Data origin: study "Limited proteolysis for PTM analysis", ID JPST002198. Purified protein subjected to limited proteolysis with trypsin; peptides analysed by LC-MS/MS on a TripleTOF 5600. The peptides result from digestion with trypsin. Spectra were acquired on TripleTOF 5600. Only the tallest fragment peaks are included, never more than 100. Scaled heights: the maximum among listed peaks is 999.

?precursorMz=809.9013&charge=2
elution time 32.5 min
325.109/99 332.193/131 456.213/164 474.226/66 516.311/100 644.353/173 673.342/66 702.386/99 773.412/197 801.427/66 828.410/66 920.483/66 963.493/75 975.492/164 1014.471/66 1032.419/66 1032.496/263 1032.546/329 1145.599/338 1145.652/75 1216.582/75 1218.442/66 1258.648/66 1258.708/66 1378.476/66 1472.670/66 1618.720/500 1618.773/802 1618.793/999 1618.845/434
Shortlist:
* EGSSLLGSDAGELAGAGK 99%
Modified residues: none | Formula: C66H111N19O28 | Calculated mass: 1617.7846 Da | Intensity explained: 49% | Bond coverage: 11 of 17
Annotation: 1618.793 p, 1145.599 y(13), 1032.496 y(12), 773.412 y(9), 456.213 b(5)-H2O, 975.492 y(11), 332.193 y(4), 516.311 y(6), 702.386 y(8), 1216.582 b(13), 1258.648 y(14), 474.226 b(5), 673.342 y(15)²⁺, 1014.471 y(12)-H2O, 1472.670 b(17)